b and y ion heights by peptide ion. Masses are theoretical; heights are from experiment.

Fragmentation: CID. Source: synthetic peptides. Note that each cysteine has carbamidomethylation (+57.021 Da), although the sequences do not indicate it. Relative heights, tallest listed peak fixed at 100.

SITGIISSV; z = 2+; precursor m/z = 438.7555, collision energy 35
201.123:5 b2; 205.118:75 y2; 292.150:1 y3; 302.171:1 b3; 359.193:1 b4; 405.234:20 y4; 472.277:32 b5; 518.318:3 y5; 575.340:1 y6; 585.361:1 b6
672.393:100 b7; 676.388:1 y7; 759.425:57 b8

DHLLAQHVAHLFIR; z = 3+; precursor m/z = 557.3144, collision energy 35
175.119:4 y1; 218.139:1 y3 2+; 240.134:1 b4 2+; 253.093:26 b2; 288.203:4 y2; 343.211:7 y5 2+; 366.177:20 b3; 378.729:4 y6 2+; 408.212:14 b7 2+; 428.264:7 y7 2+
435.271:12 y3; 457.746:9 b8 2+; 479.261:8 b4; 493.264:11 b9 2+; 496.793:9 y8 2+; 548.355:25 y4; 550.298:2 b5; 596.341:36 y10 2+; 618.336:5 b11 2+; 652.883:43 y11 2+
678.357:9 b6; 685.414:23 y5; 691.870:4 b12 2+; 709.425:100 y12 2+; 748.412:5 b13 2+; 756.452:37 y6; 815.416:4 b7; 855.520:9 y7; 914.484:1 b8; 985.521:2 b9
992.579:3 y8; 1120.637:1 y9; 1122.580:1 b10; 1191.675:1 y10

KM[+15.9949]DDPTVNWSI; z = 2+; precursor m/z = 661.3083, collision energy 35
219.134:11 y2; 276.138:1 b2; 302.126:3 b5 2+; 391.165:2 b3; 402.184:1 b7 2+; 405.213:10 y3; 459.205:3 b8 2+; 506.192:31 b4; 519.256:32 y4; 552.245:54 b9 2+
595.761:100 b10 2+; 603.244:1 b5; 618.325:5 y5; 704.292:8 b6; 719.372:1 y6; 803.360:79 b7; 816.425:28 y7; 917.403:30 b8; 931.452:2 y8; 1046.479:1 y9
1103.483:35 b9; 1190.515:2 b10; 1193.514:1 y10